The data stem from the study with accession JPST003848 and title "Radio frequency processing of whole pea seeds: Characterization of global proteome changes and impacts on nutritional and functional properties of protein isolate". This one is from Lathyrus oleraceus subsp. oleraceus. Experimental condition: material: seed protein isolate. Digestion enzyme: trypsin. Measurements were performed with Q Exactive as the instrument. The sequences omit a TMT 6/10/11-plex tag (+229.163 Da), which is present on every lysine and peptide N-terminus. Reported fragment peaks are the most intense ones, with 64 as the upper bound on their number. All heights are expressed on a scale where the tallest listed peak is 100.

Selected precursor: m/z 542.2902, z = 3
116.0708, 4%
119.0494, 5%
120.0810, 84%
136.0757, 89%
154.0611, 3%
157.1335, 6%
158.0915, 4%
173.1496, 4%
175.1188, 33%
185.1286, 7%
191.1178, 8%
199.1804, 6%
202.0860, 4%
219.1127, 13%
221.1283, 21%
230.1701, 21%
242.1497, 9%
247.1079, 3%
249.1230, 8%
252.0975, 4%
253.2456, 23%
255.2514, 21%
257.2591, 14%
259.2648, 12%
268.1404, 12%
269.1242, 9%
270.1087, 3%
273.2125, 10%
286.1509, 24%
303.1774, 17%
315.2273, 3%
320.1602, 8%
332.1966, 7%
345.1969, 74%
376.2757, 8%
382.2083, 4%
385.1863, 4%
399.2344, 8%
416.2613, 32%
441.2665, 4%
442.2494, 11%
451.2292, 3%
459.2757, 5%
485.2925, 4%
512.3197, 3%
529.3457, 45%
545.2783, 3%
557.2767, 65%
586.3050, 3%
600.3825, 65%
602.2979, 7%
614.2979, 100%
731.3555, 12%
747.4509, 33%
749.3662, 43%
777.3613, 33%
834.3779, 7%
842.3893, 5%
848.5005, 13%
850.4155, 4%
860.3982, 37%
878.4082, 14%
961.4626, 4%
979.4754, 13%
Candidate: DPDGYTFALIQR (high)
Chemical formula: C71[13C]4H114N17[15N]O22
Theoretical neutral mass: 1623.8460 Da
Precursor error: +1.7 ppm
Bond coverage: 11 of 11
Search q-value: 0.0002
Taxon: Pisum sativum
Neutral mass: 1623.849 Da
Order taken from the database: none
Peak annotations: 120.0810 -> Imm-F, 136.0757 -> Imm-Y, 157.1335 -> int AL-28, 158.0915 -> y1-17, 175.1188 -> y1, 185.1286 -> int AL, 191.1178 -> int FA-28, 219.1127 -> int FA, 221.1283 -> int TF-28, 230.1701 -> whole tag, 242.1497 -> int IQ, 249.1230 -> int TF, 270.1087 -> int PDG, 286.1509 -> y2-17, 303.1774 -> y2, 320.1602 -> int TFA, 332.1966 -> int FAL, 345.1969 -> b1, 399.2344 -> y3-17, 416.2613 -> y3, 442.2494 -> b2, 512.3197 -> y4-17, 529.3457 -> y4, 557.2767 -> b3, 586.3050 -> a4, 600.3825 -> y5, 614.2979 -> b4, 747.4509 -> y6, 749.3662 -> a5, 777.3613 -> b5, 848.5005 -> y7, 850.4155 -> a6, 860.3982 -> b6-18, 878.4082 -> b6